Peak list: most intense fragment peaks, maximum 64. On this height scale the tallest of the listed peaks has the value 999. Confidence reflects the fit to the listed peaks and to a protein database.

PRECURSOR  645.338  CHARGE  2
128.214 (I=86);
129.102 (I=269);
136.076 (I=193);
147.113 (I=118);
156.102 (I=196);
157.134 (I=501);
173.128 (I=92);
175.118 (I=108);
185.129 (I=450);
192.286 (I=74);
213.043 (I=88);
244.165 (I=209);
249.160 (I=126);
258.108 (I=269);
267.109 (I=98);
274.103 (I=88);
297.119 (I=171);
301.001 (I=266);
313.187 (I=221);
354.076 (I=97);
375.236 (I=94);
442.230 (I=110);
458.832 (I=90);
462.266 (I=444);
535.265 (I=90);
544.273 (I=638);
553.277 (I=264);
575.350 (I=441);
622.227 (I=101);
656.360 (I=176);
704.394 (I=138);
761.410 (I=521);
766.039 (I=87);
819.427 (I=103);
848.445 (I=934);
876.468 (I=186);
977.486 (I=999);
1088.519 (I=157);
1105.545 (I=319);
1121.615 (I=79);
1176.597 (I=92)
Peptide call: ALQESGELSK[+72.0211]R
Assignment confidence: 0.90
Modified residues: lactylation on K10 | Formula: C53H92N16O21 | Calculated mass: 1288.6623 Da | Bond coverage: 9 of 10 | Measured neutral mass: 1288.661 Da | Stretches of unproven order: A1-L2
Fragment assignments: 977.486 y8, 848.445 y7, 544.273 y9-H2O++, 761.410 y6, 157.134 a2, 185.129 b2, 462.266 y3, 575.350 y4, 1105.545 y9, 258.108 int QE, 553.277 y9++, 313.187 b3, 1088.519 y9-NH3, 704.394 y5, 442.230 b4, 175.118 y1, 375.236 y2, 274.103 int ESG

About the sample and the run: Organism(s): Frankliniella sp. BIOUG14947-G11. Conditions of this sample: material: whole insect; extract: anti-lactyllysine immunoaffinity enrichment. Digested with trypsin. The mass spectrometer used was Q Exactive HF, with HCD as the fragmentation method.